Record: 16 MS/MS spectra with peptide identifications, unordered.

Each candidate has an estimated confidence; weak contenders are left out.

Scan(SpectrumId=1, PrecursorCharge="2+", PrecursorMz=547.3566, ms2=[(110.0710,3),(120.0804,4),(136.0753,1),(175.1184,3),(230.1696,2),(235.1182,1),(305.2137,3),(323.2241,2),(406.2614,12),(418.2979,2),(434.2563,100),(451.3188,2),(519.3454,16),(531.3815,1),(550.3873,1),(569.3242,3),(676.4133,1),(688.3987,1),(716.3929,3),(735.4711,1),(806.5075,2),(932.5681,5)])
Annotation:
| m/z | ion |
|---|---|
| 175.1184 | y1 +R |
| 676.4133 | y6 |
| 418.2979 | b1 +[+304.2071]-I |
| 531.3815 | b2 +L |
| 735.4711 | b4 +FG |
| 806.5075 | b5 +A |
| 120.0804 | F immonium |
| 305.2137 | cleaved tag |
Matches:
  [+304.2071]-ILFGALR	probable, 90%
Monoisotopic mass: 1092.6980 Da; Order not fixed by the main ion series: F3-G4

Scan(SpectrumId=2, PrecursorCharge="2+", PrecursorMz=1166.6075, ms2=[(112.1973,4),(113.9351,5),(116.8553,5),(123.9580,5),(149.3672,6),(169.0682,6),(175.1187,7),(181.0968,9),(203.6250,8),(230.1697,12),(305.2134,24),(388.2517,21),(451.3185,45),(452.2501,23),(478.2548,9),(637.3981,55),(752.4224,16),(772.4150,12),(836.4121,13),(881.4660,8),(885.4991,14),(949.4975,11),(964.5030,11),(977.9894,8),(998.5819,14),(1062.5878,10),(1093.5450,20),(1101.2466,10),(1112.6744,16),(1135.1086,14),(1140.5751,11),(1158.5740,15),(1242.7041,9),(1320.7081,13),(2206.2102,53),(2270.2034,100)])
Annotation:
| m/z | ion |
|---|---|
| 451.3185 | y1 +K[+304.2071] |
| 637.3981 | y2 +W |
| 752.4224 | y3 +D |
| 881.4660 | y4 +E |
| 452.2501 | b1 +[+304.2071]-M[+15.9949] |
| 836.4121 | b5 |
| 949.4975 | b6 +L |
| 1062.5878 | b7 +L |
| 964.5030 | y5-CH4SO |
| 1093.5450 | y6-CH4SO |
| 772.4150 | b5-CH4SO |
| 885.4991 | b6-CH4SO |
| 998.5819 | b7-CH4SO |
| 305.2134 | cleaved tag |
Matches:
  [+304.2071]-M[+15.9949]GPTELLIEM[+15.9949]EDWK[+304.2071]	secure, 99%
Monoisotopic mass: 2331.1988 Da; Order not fixed by the main ion series: G2-E5, I8-M10

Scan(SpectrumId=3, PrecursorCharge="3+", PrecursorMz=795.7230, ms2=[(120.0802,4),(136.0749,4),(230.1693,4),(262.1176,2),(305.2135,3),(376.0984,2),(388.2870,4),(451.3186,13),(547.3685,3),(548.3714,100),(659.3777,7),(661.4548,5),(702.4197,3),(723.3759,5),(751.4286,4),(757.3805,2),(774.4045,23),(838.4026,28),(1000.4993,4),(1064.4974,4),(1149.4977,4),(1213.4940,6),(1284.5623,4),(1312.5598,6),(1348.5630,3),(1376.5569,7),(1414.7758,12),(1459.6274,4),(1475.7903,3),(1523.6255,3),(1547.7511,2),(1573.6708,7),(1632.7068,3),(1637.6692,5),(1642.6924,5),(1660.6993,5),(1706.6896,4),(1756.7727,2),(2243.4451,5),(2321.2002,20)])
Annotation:
| m/z | ion |
|---|---|
| 451.3186 | y1 +K[+304.2071] |
| 548.3714 | y2 +P |
| 661.4548 | y3 +L |
| 1547.7511 | y10 |
| 723.3759 | b3 +[+304.2071]-RM[+15.9949]D |
| 838.4026 | b4 +D |
| 1064.4974 | b6 +PE |
| 1213.4940 | b7 +C[+45.9877] |
| 1376.5569 | b8 +Y |
| 1523.6255 | b9 +F |
| 1637.6692 | b10 +N |
| 659.3777 | b3-CH4SO |
| 774.4045 | b4-CH4SO |
| 1000.4993 | b6-CH4SO |
| 1149.4977 | b7-CH4SO |
| 1312.5598 | b8-CH4SO |
| 1459.6274 | b9-CH4SO |
| 1573.6708 | b10-CH4SO |
| 1660.6993 | b11-CH4SO |
| 1706.6896 | b11-H2O |
| 1348.5630 | a8 |
| 262.1176 | FN internal |
| 376.0984 | PEC[+45.9877] internal |
| 120.0802 | F immonium |
| 136.0749 | Y immonium |
| 305.2135 | cleaved tag |
Matches:
  [+304.2071]-RM[+15.9949]DDPEC[+45.9877]YFNSLPK[+304.2071]	probable, 90%

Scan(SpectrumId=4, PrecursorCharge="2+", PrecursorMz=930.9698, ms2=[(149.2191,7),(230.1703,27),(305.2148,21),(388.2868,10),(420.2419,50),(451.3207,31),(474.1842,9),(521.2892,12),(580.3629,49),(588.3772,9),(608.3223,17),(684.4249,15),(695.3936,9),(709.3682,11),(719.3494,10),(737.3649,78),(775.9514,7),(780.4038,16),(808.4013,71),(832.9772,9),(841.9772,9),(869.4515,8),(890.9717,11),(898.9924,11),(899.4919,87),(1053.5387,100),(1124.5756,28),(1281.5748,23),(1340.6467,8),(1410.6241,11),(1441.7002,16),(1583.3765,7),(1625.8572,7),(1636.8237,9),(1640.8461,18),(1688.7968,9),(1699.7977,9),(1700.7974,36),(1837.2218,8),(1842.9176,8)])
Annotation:
| m/z | ion |
|---|---|
| 451.3207 | y1 +K[+304.2071] |
| 580.3629 | y2 +E |
| 695.3936 | y3 +D |
| 869.4515 | y5 +SS |
| 1053.5387 | y7 +PS |
| 1124.5756 | y8 +A |
| 1340.6467 | y10 +SE |
| 1441.7002 | y11 +T |
| 420.2419 | b1 +[+304.2071]-D |
| 521.2892 | b2 +T |
| 608.3223 | b3 +S |
| 737.3649 | b4 +E |
| 808.4013 | b5 +A |
| 1281.5748 | b10 |
| 1410.6241 | b11 +E |
| 719.3494 | b4-H2O |
| 709.3682 | a4 |
| 780.4038 | a5 |
| 474.1842 | PSSSD internal |
| 305.2148 | cleaved tag |
Matches:
  [+304.2071]-DTSEAPSSSDEK[+304.2071]	secure, 99%
Monoisotopic mass: 1859.9246 Da; Order not fixed by the main ion series: P6-S7

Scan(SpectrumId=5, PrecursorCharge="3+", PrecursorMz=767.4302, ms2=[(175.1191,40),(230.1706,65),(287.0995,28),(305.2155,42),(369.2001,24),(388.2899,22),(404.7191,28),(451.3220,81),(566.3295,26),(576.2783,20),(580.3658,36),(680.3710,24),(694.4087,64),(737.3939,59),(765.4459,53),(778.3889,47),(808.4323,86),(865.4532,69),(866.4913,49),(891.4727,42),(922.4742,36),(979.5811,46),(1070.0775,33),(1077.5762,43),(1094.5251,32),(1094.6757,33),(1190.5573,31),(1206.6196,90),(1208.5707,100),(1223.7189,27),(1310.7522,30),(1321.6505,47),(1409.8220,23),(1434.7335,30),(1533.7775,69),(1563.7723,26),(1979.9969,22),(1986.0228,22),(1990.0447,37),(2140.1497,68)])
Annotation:
| m/z | ion |
|---|---|
| 175.1191 | y1 +R |
| 778.3889 | y7 |
| 891.4727 | y8 +L |
| 1077.5762 | y10 +SV |
| 1206.6196 | y11 +E |
| 1321.6505 | y12 +D |
| 1434.7335 | y13 +L |
| 1563.7723 | y14 +E |
| 1094.6757 | b4 |
| 1223.7189 | b5 +E |
| 1310.7522 | b6 +S |
| 1409.8220 | b7 +V |
| 576.2783 | y5-NH3 |
| 305.2155 | cleaved tag |
Matches:
  [+304.2071]-K[+304.2071]ELDESVLGQTGPYR	secure, 99%
Monoisotopic mass: 2299.2669 Da; Order not fixed by the main ion series: G9-Y14

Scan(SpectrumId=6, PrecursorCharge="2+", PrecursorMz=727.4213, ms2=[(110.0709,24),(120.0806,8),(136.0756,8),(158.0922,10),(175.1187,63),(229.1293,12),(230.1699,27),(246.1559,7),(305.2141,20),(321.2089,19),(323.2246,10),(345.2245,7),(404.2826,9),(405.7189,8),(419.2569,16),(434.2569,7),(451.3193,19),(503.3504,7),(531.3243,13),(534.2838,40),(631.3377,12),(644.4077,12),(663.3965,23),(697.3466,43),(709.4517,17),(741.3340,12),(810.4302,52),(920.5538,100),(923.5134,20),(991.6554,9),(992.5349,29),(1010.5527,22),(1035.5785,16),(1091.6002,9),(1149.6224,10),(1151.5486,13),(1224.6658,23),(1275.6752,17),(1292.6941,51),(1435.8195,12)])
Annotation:
| m/z | ion |
|---|---|
| 175.1187 | y1 +R |
| 246.1559 | y2 +A |
| 345.2245 | y3 +V |
| 531.3243 | y5 +SV |
| 644.4077 | y6 +I |
| 920.5538 | y8 +YI |
| 1035.5785 | y9 +D |
| 419.2569 | b1 +[+304.2071]-N |
| 534.2838 | b2 +D |
| 697.3466 | b3 +Y |
| 810.4302 | b4 +I |
| 923.5134 | b5 +I |
| 1010.5527 | b6 +S |
| 158.0922 | y1-NH3 |
| 229.1293 | y2-NH3 |
| 992.5349 | b6-H2O |
| 1091.6002 | b7-H2O |
| 136.0756 | Y immonium |
| 305.2141 | cleaved tag |
Matches:
  [+304.2071]-NDYIISVVAR	secure, 99%
Monoisotopic mass: 1452.8261 Da; Order not fixed by the main ion series: none

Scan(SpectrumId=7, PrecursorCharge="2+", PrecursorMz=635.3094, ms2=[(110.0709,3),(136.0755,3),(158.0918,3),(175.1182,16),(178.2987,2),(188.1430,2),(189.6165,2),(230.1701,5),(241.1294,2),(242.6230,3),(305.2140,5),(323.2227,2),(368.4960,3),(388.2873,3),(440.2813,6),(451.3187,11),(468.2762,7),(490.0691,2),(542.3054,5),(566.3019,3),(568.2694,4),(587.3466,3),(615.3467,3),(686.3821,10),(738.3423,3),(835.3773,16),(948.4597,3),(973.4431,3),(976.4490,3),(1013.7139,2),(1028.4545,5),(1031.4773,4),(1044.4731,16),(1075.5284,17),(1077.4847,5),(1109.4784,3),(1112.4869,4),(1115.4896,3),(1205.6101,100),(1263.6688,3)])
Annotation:
| m/z | ion |
|---|---|
| 175.1182 | y1 +R |
| 468.2762 | b1 +[+304.2071]-Y |
| 615.3467 | b2 +F |
| 686.3821 | b3 +A |
| 835.3773 | b4 +C[+45.9877] |
| 948.4597 | b5 +L |
| 158.0918 | y1-NH3 |
| 738.3423 | y6-CH4SO |
| 1077.4847 | b6-H2O |
| 440.2813 | a1 |
| 587.3466 | a2 |
| 136.0755 | Y immonium |
| 305.2140 | cleaved tag |
Matches:
  [+304.2071]-YFAC[+45.9877]LM[+15.9949]R	probable, 90%

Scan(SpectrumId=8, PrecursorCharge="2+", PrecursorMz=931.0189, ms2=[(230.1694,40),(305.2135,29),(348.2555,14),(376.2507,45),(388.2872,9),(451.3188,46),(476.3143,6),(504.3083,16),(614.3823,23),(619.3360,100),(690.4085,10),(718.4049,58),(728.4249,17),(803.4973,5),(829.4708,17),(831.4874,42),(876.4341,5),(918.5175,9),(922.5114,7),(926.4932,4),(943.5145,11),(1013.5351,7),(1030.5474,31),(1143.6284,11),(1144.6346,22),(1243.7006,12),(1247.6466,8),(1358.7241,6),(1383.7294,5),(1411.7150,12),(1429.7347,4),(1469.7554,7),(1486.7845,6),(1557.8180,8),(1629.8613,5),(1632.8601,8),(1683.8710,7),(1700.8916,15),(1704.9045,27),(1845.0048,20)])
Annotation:
| m/z | ion |
|---|---|
| 451.3188 | y1 +K[+304.2071] |
| 614.3823 | y2 +Y |
| 728.4249 | y3 +N |
| 829.4708 | y4 +T |
| 943.5145 | y5 +N |
| 1030.5474 | y6 +S |
| 1143.6284 | y7 +I |
| 376.2507 | b1 +[+304.2071]-A |
| 504.3083 | b2 +Q |
| 619.3360 | b3 +D |
| 718.4049 | b4 +V |
| 831.4874 | b5 +I |
| 918.5175 | b6 +S |
| 1247.6466 | b9 +NTN |
| 926.4932 | y5-NH3 |
| 348.2555 | a1 |
| 476.3143 | a2 |
| 690.4085 | a4 |
| 803.4973 | a5 |
| 922.5114 | parent-NH3++ |
| 305.2135 | cleaved tag |
Matches:
  [+304.2071]-AQDVISNTNYK[+304.2071]	secure, 99%
Monoisotopic mass: 1860.0238 Da; Order not fixed by the main ion series: none

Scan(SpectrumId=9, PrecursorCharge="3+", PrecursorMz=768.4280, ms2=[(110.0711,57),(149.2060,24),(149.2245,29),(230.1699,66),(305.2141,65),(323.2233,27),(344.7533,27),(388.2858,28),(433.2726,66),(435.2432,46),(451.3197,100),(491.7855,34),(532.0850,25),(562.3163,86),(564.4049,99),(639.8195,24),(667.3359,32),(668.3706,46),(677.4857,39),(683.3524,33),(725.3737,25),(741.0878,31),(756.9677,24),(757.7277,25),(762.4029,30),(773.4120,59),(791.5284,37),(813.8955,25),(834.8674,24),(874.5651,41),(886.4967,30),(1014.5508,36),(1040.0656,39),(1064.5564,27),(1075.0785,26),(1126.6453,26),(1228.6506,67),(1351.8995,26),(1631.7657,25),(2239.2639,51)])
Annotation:
| m/z | ion |
|---|---|
| 451.3197 | y1 +K[+304.2071] |
| 564.4049 | y2 +L |
| 677.4857 | y3 +L |
| 791.5284 | y4 +N |
| 433.2726 | b1 +[+304.2071]-Q |
| 562.3163 | b2 +E |
| 773.4120 | b4 +PN |
| 886.4967 | b5 +L |
| 1014.5508 | b6 +Q |
| 1228.6506 | b8 +VD |
| 683.3524 | b9++ +H |
| 813.8955 | b11++ +M[+15.9949]N |
| 874.5651 | y5-CH4SO |
| 667.3359 | PNLQVD internal |
| 110.0711 | H immonium |
| 305.2141 | cleaved tag |
Matches:
  [+304.2071]-QEPNLQVDHM[+15.9949]NLLK[+304.2071]	secure, 99%
Monoisotopic mass: 2302.2600 Da; Order not fixed by the main ion series: P3-N4, V7-D8

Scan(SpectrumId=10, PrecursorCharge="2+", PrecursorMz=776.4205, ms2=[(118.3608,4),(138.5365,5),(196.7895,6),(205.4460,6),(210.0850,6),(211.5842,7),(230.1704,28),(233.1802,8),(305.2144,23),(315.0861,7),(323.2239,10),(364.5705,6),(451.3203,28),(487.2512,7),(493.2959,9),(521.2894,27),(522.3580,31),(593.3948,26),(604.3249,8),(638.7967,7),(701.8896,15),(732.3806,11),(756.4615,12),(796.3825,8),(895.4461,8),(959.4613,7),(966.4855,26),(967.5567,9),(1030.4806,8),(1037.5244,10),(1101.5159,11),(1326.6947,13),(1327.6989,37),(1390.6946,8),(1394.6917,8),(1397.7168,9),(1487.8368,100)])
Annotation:
| m/z | ion |
|---|---|
| 451.3203 | y1 +K[+304.2071] |
| 522.3580 | y2 +A |
| 593.3948 | y3 +A |
| 756.4615 | y4 +Y |
| 521.2894 | b2 +[+304.2071]-TD |
| 796.3825 | b4 +M[+15.9949]Q |
| 1030.4806 | b6 +YA |
| 1101.5159 | b7 +A |
| 967.5567 | y6-CH4SO |
| 604.3249 | b3-CH4SO |
| 732.3806 | b4-CH4SO |
| 895.4461 | b5-CH4SO |
| 966.4855 | b6-CH4SO |
| 1037.5244 | b7-CH4SO |
| 493.2959 | a2 |
| 305.2144 | cleaved tag |
Matches:
  [+304.2071]-TDM[+15.9949]QYAAK[+304.2071]	secure, 99%
Monoisotopic mass: 1550.8260 Da; Order not fixed by the main ion series: T1-D2, M3-Q4

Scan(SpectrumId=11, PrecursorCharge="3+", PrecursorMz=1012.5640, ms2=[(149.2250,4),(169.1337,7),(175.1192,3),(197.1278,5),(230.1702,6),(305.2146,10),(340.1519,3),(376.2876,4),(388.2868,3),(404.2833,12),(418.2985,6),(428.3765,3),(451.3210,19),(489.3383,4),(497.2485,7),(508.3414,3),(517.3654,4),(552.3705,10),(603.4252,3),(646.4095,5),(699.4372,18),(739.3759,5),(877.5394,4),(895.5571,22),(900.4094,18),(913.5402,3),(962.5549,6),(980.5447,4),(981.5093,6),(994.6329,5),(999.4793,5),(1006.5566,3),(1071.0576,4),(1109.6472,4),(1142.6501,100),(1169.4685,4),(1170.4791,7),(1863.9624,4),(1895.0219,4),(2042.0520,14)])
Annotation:
| m/z | ion |
|---|---|
| 451.3210 | y1 +K[+304.2071] |
| 552.3705 | y2 +T |
| 699.4372 | y3 +F |
| 895.5571 | y5 +PV |
| 994.6329 | y6 +V |
| 1109.6472 | y7 +D |
| 404.2833 | b1 +[+304.2071]-V |
| 517.3654 | b2 +I |
| 646.4095 | b3 +E |
| 1142.6501 | b7 |
| 2042.0520 | b15 |
| 1071.0576 | b16++ +V |
| 877.5394 | y5-H2O |
| 913.5402 | b5-NH3 |
| 376.2876 | a1 |
| 1006.5566 | parent-H2O+++ |
| 169.1337 | PV-CO internal |
| 197.1278 | PV internal |
| 497.2485 | QRPD internal |
| 305.2146 | cleaved tag |
Matches:
  [+304.2071]-VIEQRPDPPVAQEYDVPVFTK[+304.2071]	secure, 99%
Monoisotopic mass: 3034.6625 Da; Order not fixed by the main ion series: Q4-D7, P8-Y14, P17-V18

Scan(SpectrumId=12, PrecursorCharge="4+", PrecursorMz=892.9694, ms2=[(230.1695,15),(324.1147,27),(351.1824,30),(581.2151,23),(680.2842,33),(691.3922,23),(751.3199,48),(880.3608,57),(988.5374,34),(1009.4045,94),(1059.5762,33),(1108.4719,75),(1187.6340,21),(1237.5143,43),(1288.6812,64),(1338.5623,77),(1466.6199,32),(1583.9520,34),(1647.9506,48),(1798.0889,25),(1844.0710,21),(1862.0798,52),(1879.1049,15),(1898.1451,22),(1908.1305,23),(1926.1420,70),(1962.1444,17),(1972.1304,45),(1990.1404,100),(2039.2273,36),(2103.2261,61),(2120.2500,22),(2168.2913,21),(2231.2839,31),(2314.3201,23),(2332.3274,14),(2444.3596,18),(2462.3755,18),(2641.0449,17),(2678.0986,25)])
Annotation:
| m/z | ion |
|---|---|
| 324.1147 | y2 +C[+45.9877]R |
| 581.2151 | y4 +QE |
| 680.2842 | y5 +V |
| 751.3199 | y6 +A |
| 880.3608 | y7 +E |
| 1009.4045 | y8 +E |
| 1108.4719 | y9 +V |
| 1237.5143 | y10 +E |
| 1338.5623 | y11 +T |
| 1466.6199 | y12 +Q |
| 1647.9506 | b6 |
| 1862.0798 | b8 +LT |
| 1990.1404 | b9 +Q |
| 2103.2261 | b10 +L |
| 2231.2839 | b11 +Q |
| 2332.3274 | b12 +T |
| 1583.9520 | b6-CH4SO |
| 1798.0889 | b8-CH4SO |
| 1844.0710 | b8-H2O |
| 1926.1420 | b9-CH4SO |
| 1972.1304 | b9-H2O |
| 2039.2273 | b10-CH4SO |
| 2314.3201 | b12-H2O |
| 2444.3596 | b13-NH3 |
| 1962.1444 | a9 |
Matches:
  [+304.2071]-K[+304.2071]K[+304.2071]M[+15.9949]ESDLTQLQTEVEEAVQEC[+45.9877]R	probable, 90%

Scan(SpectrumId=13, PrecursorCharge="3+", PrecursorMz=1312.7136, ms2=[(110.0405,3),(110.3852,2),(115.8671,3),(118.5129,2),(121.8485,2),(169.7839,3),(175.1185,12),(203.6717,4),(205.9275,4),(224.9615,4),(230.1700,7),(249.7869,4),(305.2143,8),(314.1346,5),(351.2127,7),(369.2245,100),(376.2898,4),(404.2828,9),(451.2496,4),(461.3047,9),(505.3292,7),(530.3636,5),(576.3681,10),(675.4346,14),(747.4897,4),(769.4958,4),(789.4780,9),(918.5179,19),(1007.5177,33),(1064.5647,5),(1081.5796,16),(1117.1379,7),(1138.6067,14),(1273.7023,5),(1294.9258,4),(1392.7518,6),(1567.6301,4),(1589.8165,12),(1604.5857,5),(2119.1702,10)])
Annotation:
| m/z | ion |
|---|---|
| 175.1185 | y1 +R |
| 369.2245 | y3 +PP |
| 1007.5177 | y9 |
| 1589.8165 | y15 |
| 2119.1702 | y17 +PK[+304.2071] |
| 404.2828 | b1 +[+304.2071]-V |
| 505.3292 | b2 +T |
| 576.3681 | b3 +A |
| 675.4346 | b4 +V |
| 789.4780 | b5 +N |
| 918.5179 | b6 +E |
| 1081.5796 | b7 +Y |
| 1138.6067 | b8 +G |
| 351.2127 | y3-H2O |
| 1064.5647 | b7-NH3 |
| 376.2898 | a1 |
| 314.1346 | PTD internal |
| 530.3636 | PK[+304.2071] internal |
| 305.2143 | cleaved tag |
Matches:
  [+304.2071]-VTAVNEYGPGVPTDIPK[+304.2071]PVLASDPLSEPDPPR	probable, 90%
Monoisotopic mass: 3935.1177 Da; Order not fixed by the main ion series: P9-I15, P16-K17, P18-D23, P24-D29

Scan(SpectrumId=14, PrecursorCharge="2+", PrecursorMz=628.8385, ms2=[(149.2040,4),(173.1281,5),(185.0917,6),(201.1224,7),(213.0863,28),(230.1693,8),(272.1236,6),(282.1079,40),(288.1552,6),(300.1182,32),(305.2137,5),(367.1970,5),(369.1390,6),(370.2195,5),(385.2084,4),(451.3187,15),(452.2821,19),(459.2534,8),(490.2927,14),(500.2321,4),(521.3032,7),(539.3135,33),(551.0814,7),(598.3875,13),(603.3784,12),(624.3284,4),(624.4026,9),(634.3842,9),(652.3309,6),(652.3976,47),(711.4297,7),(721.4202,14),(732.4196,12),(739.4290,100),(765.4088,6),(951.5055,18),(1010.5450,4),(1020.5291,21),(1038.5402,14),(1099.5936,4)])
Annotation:
| m/z | ion |
|---|---|
| 452.2821 | b1 +[+304.2071]-F |
| 539.3135 | b2 +S |
| 652.3976 | b3 +I |
| 739.4290 | b4 +S |
| 951.5055 | b6 +PD |
| 1038.5402 | b7 +S |
| 201.1224 | y2-H2O |
| 288.1552 | y3-H2O |
| 500.2321 | y5-H2O |
| 521.3032 | b2-H2O |
| 634.3842 | b3-H2O |
| 721.4202 | b4-H2O |
| 1020.5291 | b7-H2O |
| 624.4026 | a3 |
| 711.4297 | a4 |
| 1010.5450 | a7 |
| 185.0917 | SP internal |
| 213.0863 | PD internal |
| 282.1079 | SPD-H2O internal |
| 300.1182 | SPD internal |
| 385.2084 | SISP internal |
| 305.2137 | cleaved tag |
Matches:
  [+304.2071]-FSISPDSLS	secure, 99%
Monoisotopic mass: 1255.6621 Da; Order not fixed by the main ion series: P5-D6, L8-S9

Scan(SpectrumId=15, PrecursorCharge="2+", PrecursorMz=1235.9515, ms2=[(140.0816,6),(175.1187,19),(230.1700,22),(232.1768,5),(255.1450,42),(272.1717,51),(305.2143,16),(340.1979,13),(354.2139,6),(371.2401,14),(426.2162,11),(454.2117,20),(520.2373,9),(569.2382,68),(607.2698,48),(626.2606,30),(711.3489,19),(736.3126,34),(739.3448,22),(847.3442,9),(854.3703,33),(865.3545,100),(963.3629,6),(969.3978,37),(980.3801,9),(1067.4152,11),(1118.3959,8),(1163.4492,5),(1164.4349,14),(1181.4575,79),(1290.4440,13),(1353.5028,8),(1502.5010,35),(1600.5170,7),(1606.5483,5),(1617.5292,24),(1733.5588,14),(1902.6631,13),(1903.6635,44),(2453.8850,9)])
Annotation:
| m/z | ion |
|---|---|
| 175.1187 | y1 +R |
| 272.1717 | y2 +P |
| 371.2401 | y3 +V |
| 520.2373 | y4 +C[+45.9877] |
| 607.2698 | y5 +S |
| 736.3126 | y6 +E |
| 865.3545 | y7 +E |
| 980.3801 | y8 +D |
| 1067.4152 | y9 +S |
| 1181.4575 | y10 +N |
| 1353.5028 | y12 +GD |
| 1502.5010 | y13 +C[+45.9877] |
| 1617.5292 | y14 +D |
| 1902.6631 | y17 +GID |
| 454.2117 | b1 +[+304.2071]-C[+45.9877] |
| 569.2382 | b2 +D |
| 626.2606 | b3 +G |
| 739.3448 | b4 +I |
| 854.3703 | b5 +D |
| 969.3978 | b6 +D |
| 1118.3959 | b7 +C[+45.9877] |
| 1290.4440 | b9 +GD |
| 1606.5483 | b12 +NSD |
| 255.1450 | y2-NH3 |
| 354.2139 | y3-NH3 |
| 847.3442 | y7-H2O |
| 963.3629 | y8-NH3 |
| 1163.4492 | y10-H2O |
| 1164.4349 | y10-NH3 |
| 1600.5170 | y14-NH3 |
| 426.2162 | a1 |
| 711.3489 | a4 |
| 305.2143 | cleaved tag |
Matches:
  [+304.2071]-C[+45.9877]DGIDDC[+45.9877]GDNSDEESC[+45.9877]VPR	probable, 90%

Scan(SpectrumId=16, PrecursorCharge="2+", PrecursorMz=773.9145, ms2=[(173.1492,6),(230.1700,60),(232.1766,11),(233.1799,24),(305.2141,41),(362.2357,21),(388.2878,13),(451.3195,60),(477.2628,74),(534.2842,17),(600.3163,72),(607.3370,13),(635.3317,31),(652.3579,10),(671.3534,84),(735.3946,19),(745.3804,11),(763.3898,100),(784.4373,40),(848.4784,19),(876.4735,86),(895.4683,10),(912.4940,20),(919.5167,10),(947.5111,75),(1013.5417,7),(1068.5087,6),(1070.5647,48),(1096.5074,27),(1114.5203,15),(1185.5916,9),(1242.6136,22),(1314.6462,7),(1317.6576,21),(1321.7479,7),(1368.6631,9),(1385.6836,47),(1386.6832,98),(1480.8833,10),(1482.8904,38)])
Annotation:
| m/z | ion |
|---|---|
| 451.3195 | y1 +K[+304.2071] |
| 600.3163 | y2 +C[+45.9877] |
| 671.3534 | y3 +A |
| 784.4373 | y4 +L |
| 912.4940 | y5 +Q |
| 1013.5417 | y6 +T |
| 1070.5647 | y7 +G |
| 1185.5916 | y8 +D |
| 362.2357 | b1 +[+304.2071]-G |
| 477.2628 | b2 +D |
| 534.2842 | b3 +G |
| 635.3317 | b4 +T |
| 763.3898 | b5 +Q |
| 876.4735 | b6 +L |
| 947.5111 | b7 +A |
| 1096.5074 | b8 +C[+45.9877] |
| 895.4683 | y5-NH3 |
| 745.3804 | b5-H2O |
| 607.3370 | a4 |
| 735.3946 | a5 |
| 848.4784 | a6 |
| 919.5167 | a7 |
| 1068.5087 | a8 |
| 305.2141 | cleaved tag |
Matches:
  [+304.2071]-GDGTQLAC[+45.9877]K[+304.2071]	probable, 90%

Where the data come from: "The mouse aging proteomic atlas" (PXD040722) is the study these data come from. The sample was taken from Mus musculus. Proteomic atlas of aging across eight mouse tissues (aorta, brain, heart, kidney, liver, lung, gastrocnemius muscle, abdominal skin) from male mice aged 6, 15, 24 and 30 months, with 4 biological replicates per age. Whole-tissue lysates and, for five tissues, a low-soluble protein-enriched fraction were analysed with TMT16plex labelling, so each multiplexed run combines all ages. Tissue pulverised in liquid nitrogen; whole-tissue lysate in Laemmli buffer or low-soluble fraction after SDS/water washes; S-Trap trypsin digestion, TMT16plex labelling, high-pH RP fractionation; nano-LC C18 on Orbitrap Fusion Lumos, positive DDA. The protease used was trypsin. MS used: Orbitrap Fusion Lumos.